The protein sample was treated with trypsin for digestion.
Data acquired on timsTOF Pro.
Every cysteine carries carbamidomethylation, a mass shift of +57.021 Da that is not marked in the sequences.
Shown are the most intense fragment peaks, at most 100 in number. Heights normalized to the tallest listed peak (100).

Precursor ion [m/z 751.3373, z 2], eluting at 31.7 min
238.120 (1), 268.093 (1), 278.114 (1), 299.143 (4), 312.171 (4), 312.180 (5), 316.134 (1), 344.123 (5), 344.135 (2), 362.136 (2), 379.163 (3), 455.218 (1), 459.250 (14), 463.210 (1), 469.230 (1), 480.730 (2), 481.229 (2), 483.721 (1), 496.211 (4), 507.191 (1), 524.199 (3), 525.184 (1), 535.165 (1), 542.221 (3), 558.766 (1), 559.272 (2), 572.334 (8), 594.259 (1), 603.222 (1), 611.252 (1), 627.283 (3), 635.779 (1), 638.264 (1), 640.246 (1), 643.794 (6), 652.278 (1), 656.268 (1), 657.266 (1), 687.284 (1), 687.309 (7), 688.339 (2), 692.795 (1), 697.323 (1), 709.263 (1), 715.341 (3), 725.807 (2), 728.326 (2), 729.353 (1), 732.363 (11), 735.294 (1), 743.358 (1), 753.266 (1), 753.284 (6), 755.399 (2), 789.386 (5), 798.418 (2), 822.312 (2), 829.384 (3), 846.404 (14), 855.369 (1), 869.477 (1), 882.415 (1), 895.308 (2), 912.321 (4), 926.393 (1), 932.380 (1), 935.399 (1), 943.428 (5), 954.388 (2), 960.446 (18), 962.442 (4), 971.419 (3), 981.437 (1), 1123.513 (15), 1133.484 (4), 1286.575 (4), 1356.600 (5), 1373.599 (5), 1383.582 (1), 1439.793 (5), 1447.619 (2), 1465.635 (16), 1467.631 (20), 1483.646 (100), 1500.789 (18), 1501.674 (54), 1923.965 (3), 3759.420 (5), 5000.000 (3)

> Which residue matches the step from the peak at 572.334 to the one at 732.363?
The separation is 160.029, consistent with cysteine (C) with carbamidomethylation at residue mass 160.031.

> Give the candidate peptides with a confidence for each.
QSYYNNCIFHR
Estimated confidence: 0.99
Close rivals: n/a

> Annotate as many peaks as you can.
y2: 312.180
b3-NH3: 362.136
b3: 379.163
y3: 459.250
y7++: 480.730
b4: 542.221
y4: 572.334
b5-H2O: 638.264
y9++: 643.794
b5: 656.268
y10++: 687.309
y5-NH3: 715.341
y5: 732.363
b6-NH3: 753.284
y6-NH3: 829.384
y6: 846.404
b7-H2O: 912.321
y7-NH3: 943.428
y7: 960.446
y8: 1123.513
y9: 1286.575
y10-NH3: 1356.600
y10: 1373.599
precursor: 1501.674